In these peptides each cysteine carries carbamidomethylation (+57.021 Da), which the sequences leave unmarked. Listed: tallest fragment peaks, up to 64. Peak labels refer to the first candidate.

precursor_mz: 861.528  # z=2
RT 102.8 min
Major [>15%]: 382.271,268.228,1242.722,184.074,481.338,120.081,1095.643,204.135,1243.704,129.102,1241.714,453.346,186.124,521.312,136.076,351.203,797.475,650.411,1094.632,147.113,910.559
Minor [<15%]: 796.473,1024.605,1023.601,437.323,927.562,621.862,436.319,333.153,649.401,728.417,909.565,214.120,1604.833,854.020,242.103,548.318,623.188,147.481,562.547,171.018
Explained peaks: 120.081 is immonium F, 129.102 is y1-H2O+, 147.113 is y1+, 186.124 is y2-H2O+, 204.135 is y2+, 214.120 is int NV, 268.228 is b1+, 351.203 is y3+, 382.271 is b2+, 453.346 is a3+, 481.338 is b3+, 521.312 is y5+, 649.401 is y6+, 796.473 is y7+, 909.565 is y8+, 1023.601 is y9+, 1024.605 is y9+ isotope, 1094.632 is y10+, 1241.714 is y11+
Peptide: [Myristoyl]-GNVFANLFKGLFGK (confidence 0.85) or anything else (confidence 0.15)
Formula: C87H136N18O18
Calculated monoisotopic mass: 1721.0280 Da
Intensity explained: 59%
Bonds covered: 12 of 13
Protein: ADP-ribosylation factor 1 (ARF1, P61210)
Neutral mass: 1721.041 Da

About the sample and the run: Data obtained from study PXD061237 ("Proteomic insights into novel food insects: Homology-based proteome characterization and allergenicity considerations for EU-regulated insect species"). Six edible insect species were profiled by nanoflow LC-MS/MS to build homology-based protein databases and detect allergens. The design compares species rather than treatments. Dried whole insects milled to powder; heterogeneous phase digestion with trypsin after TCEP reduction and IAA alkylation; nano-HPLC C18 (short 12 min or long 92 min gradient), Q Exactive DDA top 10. Recorded for this sample: material: dried whole insect powder. Proteolytic enzyme: trypsin. Mass spectrometer used: Q Exactive HF.